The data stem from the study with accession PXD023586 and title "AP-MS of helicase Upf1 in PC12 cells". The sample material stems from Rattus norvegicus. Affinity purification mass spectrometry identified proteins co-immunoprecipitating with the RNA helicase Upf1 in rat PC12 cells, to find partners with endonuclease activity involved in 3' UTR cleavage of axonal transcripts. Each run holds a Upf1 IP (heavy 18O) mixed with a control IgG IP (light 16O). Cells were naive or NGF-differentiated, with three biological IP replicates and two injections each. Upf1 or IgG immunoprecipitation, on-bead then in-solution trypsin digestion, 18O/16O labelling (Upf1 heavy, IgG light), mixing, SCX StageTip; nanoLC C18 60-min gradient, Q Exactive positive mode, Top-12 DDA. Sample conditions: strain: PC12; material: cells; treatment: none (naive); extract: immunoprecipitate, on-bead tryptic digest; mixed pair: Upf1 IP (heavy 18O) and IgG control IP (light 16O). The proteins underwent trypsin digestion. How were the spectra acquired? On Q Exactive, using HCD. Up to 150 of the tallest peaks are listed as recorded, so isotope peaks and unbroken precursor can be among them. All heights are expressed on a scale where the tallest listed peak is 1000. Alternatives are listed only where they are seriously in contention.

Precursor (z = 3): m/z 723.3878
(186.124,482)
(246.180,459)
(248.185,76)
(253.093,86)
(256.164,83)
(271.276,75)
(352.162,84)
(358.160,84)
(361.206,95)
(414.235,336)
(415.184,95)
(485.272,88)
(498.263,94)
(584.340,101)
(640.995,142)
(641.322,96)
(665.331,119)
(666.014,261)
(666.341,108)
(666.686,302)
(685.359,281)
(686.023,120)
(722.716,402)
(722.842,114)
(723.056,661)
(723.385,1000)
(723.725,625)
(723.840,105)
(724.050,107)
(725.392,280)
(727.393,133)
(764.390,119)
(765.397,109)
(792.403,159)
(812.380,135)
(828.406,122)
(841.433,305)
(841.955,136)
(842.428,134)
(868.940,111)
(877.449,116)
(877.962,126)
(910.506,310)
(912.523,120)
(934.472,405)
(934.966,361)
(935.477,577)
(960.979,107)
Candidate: LGKDAVEDLESVGKGAVHDVK with an M+2 precursor
Confidence in the match: 0.99
Alternative assignments: nothing close
Intensity explained: 66%
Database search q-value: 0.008
Protein: Dermcidin (DCD, P81605)
Taxon: Homo sapiens
Neutral mass: 2167.142 Da (M+2 peak)
Interpreted peaks:
186.124 → internal GK
246.180 → y2
253.093 → internal HD
352.162 → internal VHD
358.160 → internal EDL
361.206 → y3
414.235 → b4
415.184 → internal DAVE
485.272 → b5
498.263 → y4
584.340 → b6
666.014 → y19^3
722.716 → precursor^3
723.056 → precursor^3 13C
723.385 → precursor^3 13C2
723.725 → precursor^3 13C3
725.392 → y7
727.393 → y14^2
828.406 → b8
841.433 → y16^2
910.506 → y9
934.472 → y18^2
934.966 → y18^2 13C
960.979 → b19^2